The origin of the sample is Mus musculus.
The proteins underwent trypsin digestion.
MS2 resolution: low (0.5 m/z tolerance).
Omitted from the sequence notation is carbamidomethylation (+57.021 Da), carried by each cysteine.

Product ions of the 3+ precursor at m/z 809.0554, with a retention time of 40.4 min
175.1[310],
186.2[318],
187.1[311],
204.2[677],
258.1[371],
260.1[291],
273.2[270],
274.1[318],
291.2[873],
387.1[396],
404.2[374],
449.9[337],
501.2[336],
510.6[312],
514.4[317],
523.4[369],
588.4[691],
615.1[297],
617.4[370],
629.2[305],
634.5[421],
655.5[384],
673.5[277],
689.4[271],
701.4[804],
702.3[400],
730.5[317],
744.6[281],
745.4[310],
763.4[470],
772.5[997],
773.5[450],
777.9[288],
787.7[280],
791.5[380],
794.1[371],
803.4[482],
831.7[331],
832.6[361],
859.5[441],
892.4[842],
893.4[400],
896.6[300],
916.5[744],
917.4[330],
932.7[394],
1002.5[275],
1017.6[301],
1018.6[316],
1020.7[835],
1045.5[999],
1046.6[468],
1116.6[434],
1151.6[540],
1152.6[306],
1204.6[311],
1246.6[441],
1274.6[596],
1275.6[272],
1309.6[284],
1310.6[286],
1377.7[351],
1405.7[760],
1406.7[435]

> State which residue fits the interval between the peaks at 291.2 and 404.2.
A residue mass of 113.1, that of leucine or isoleucine (L/I), matches the observed gap of 113.0.

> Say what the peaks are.
186.2 -> y(2)-H2O, 204.2 -> y(2), 258.1 -> b(2), 273.2 -> y(3)-H2O, 291.2 -> y(3), 404.2 -> y(4), 501.2 -> b(4), 588.4 -> b(5), 634.5 -> y(6), 655.5 -> y(12)++, 673.5 -> a(6), 701.4 -> b(6), 702.3 -> b(6) M+1, 763.4 -> y(7), 772.5 -> b(7), 773.5 -> b(7) M+1, 803.4 -> parent-H2O+++, 859.5 -> b(8), 892.4 -> y(8), 893.4 -> y(8) M+1, 896.6 -> b(17)++, 916.5 -> b(9), 917.4 -> b(9) M+1, 1002.5 -> y(9)-H2O or b(19)-H2O++, 1020.7 -> y(9), 1045.5 -> b(10), 1046.6 -> b(10) M+1, 1116.6 -> b(11), 1151.6 -> y(10), 1152.6 -> y(10) M+1, 1274.6 -> b(13), 1275.6 -> b(13) M+1, 1309.6 -> y(12), 1310.6 -> y(12) M+1, 1405.7 -> b(14), 1406.7 -> b(14) M+1

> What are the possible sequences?
RTENSLASGEASAMKEETELSGK (99%)

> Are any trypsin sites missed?
After R1 and K15; 2 in total.

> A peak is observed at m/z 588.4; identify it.
What appears at m/z 588.4 is b(5), namely the first 5 residues (RTENS), charge 1+.